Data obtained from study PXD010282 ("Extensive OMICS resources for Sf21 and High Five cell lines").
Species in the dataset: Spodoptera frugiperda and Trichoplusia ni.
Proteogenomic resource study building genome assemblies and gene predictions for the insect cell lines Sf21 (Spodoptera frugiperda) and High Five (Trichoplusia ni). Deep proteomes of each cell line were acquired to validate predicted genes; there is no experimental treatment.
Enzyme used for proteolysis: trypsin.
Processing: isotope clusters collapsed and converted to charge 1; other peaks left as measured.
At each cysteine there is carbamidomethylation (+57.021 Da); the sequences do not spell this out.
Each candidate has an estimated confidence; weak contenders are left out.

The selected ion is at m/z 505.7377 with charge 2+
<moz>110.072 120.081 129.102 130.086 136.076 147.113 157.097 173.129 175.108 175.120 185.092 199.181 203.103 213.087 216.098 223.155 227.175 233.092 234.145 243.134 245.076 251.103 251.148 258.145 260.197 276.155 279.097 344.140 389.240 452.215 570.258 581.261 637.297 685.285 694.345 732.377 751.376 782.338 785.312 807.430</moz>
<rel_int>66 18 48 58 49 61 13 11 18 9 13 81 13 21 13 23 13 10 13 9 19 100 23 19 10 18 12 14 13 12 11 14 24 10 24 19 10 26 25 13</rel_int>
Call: DYDEVLEK - secure, 99%
Monoisotopic mass: 1009.4604 Da; Error: +0.4 ppm; Bonds covered: 4 of 7; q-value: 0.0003; Neutral mass: 1009.461 Da; Order not fixed by the main ion series: D1-Y2, D3-V5
Annotation: 129.102: y1-H2O, 130.086: y1-NH3, 136.076: imm. Y, 147.113: y1, 251.103: a2, 258.145: y2-H2O, 276.155: y2, 279.097: b2, 389.240: y3, 732.377: y6